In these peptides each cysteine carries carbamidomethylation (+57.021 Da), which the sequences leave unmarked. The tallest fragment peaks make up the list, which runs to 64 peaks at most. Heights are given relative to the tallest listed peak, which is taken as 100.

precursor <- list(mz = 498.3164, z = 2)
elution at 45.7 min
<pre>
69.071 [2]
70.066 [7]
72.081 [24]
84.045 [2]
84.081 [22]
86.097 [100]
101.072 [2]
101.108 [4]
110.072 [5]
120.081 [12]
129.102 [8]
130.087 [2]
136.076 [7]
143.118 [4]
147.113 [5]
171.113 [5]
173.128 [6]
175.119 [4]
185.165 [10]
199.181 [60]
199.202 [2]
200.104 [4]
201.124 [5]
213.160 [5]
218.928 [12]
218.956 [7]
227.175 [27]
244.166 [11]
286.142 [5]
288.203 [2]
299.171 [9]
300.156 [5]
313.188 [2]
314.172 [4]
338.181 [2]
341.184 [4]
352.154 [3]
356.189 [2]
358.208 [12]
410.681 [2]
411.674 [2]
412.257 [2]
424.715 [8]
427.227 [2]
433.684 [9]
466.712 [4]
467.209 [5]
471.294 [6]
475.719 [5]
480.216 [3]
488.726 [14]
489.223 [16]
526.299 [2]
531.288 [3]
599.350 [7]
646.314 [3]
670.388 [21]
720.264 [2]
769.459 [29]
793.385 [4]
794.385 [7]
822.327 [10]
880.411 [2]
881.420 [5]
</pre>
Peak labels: y1 147.113, y2 244.166, y3 358.208, y4 471.294, y5 599.350, y6 670.388, y7 769.459, b2 227.175, y1-H2O 129.102, y1-NH3 130.087, y3-NH3 341.184, a2 199.181, internal-VA-CO 143.118, internal-VA 171.113, internal-IV-CO 185.165, internal-AQ 200.104, internal-IV 213.160, internal-VAQ 299.171, internal-AQI 313.188, internal-IVAQ 412.257, internal-AQIN 427.227, immonium P 70.066, immonium V 72.081, immonium Q-NH3 84.045, immonium K-NH3 84.081, immonium L/I 86.097, immonium Q 101.072, immonium K 101.108
Hits:
  LIVAQINPK, probability 0.99
Precursor mass error: +0.7 ppm; Share of listed intensity explained: 68%; Protein match: GM14349p (anon-WO0153538.36, Q9VAC1); Location: 189-197; Organism: Drosophila melanogaster; Precursor neutral mass: 994.618 Da
Looks chimeric with: ISFDEVQR, 2+, precursor 497.26. Ions: y1 175.119, b2 201.124, y4 531.288, y5 646.314, y6 793.385, y7 880.411

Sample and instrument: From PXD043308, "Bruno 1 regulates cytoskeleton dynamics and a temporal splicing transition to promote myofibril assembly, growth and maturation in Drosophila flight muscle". organism=Drosophila melanogaster. enzyme=trypsin. Run on Q Exactive HF, fragmented with HCD.